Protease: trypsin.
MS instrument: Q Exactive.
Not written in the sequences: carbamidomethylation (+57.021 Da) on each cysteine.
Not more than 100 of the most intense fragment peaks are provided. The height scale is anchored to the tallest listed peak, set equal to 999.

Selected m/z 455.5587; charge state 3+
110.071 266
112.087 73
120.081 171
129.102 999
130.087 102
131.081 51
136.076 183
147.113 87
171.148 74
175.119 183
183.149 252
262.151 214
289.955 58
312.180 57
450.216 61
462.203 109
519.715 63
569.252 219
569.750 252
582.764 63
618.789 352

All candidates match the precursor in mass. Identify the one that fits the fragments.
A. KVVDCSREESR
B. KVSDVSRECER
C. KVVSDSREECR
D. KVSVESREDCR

(A)
Matched b and y ions by option: 6 for A, 3 for B, 4 for C and 3 for D.

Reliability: near certain, 99%
Annotated peaks: 112.087 (imm. R-17), 175.119 (y1), 262.151 (y2), 462.203 (y7^2+), 519.715 (y8^2+), 569.252 (y9^2+), 569.750 (y9^2+ isotope), 618.789 (y10^2+)